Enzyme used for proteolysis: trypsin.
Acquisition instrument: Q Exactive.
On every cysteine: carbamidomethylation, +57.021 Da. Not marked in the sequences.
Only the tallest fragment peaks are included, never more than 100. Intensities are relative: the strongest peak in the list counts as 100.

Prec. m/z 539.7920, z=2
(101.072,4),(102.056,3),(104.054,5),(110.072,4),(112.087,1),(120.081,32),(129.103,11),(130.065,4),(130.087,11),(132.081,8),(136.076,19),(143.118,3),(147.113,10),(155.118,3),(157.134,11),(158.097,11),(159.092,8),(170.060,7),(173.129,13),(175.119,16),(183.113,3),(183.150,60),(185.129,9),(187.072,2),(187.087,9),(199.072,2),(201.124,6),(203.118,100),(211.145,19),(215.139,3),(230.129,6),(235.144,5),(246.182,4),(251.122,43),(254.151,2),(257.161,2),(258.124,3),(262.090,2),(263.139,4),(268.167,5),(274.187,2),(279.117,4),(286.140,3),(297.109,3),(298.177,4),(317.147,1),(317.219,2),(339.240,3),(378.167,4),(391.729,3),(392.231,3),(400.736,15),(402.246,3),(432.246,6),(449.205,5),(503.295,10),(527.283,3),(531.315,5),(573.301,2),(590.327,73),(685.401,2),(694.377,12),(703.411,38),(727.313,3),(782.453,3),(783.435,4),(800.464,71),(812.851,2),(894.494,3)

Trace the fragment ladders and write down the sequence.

A neutral mass of 1077.569 Da follows from the precursor at m/z 539.7920 with charge 2+.

With water plus a proton (19.018) as the starting point, the y ladder from the C-terminus reads:
y1 175.119: +156.101 = R
y2 274.187: +99.068 = V
y3 402.246: +128.059 = Q
y4 503.295: +101.049 = T
y5 590.327: +87.032 = S
y6 703.411: +113.084 = L/I
y7 800.464: +97.053 = P
MH+ exceeds the last y ion by 278.11, corresponding to a gap (could be F + M, in either order)

That gives <278.11>PLSTQVR; these steps do not settle the rest. L stands for leucine or isoleucine, which have the same mass.

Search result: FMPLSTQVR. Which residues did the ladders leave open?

The gap of 278.11 is FM, calculated 278.109.
Whole peptide: calculated 1077.564 Da, measured 1077.569.

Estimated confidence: 99%
Fragment matches: immonium Q (101.072), immonium M (104.054), immonium R-NH3 (112.087), immonium F (120.081), int LS-CO (173.129), y1 (175.119), int LS-H2O (183.113), int PL-CO (183.150), int LS (201.124), int PL (211.145), a2 (251.122), y2-NH3 (257.161), y2 (274.187), b2 (279.117), int PLS (298.177), int STQ (317.147), y7-H2O²⁺ (391.729), y7²⁺ (400.736), y3 (402.246), y4 (503.295), int PLSTQ (527.283), y5-NH3 (573.301), y5 (590.327), y6-H2O (685.401), y6 (703.411), y7-H2O (782.453), y7-NH3 (783.435), y7 (800.464)